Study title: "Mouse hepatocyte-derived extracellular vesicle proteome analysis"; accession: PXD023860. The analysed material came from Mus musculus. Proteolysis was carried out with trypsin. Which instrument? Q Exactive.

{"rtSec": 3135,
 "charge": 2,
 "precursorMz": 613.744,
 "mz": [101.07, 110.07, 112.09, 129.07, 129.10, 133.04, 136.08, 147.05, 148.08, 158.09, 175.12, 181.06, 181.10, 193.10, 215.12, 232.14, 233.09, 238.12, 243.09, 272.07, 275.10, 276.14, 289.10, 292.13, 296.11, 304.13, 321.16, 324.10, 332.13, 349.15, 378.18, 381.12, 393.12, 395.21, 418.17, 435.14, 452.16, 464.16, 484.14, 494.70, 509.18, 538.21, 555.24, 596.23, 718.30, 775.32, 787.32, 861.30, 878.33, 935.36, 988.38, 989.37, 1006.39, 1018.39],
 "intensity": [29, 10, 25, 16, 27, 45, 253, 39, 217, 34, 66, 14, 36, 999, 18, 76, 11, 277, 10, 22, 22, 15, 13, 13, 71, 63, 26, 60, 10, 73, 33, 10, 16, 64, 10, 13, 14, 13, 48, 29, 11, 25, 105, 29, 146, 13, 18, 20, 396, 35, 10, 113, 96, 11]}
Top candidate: (cam)-YQC(cam)YC(cam)YGR
Confidence: 85%
PTMs: carbamidomethylation on the N-terminus, carbamidomethylation on C3 and carbamidomethylation on C5; Source protein: Fibronectin (Fn1, P11276); Location: 585-592; Observed mass: 1225.473 Da; Order not fixed by the main ion series: none
Labelled peaks: 101.07 is immonium Q | 112.09 is immonium R-17 | 133.04 is immonium C(cam) | 136.08 is immonium Y | 158.09 is y1-17 | 175.12 is y1 | 193.10 is a1 | 215.12 is y2-17 | 232.14 is y2 | 289.10 is internal QC(cam) | 296.11 is internal C(cam)Y-28 | 321.16 is a2 | 324.10 is internal C(cam)Y | 332.13 is b2-17 | 349.15 is b2 | 378.18 is y3-17 | 381.12 is internal C(cam)YG | 395.21 is y3 | 452.16 is internal QC(cam)Y | 484.14 is internal C(cam)YC(cam) | 509.18 is b3 | 538.21 is y4-17 | 555.24 is y4 | 718.30 is y5 | 861.30 is y6-17 | 878.33 is y6 | 989.37 is y7-17 | 1006.39 is y7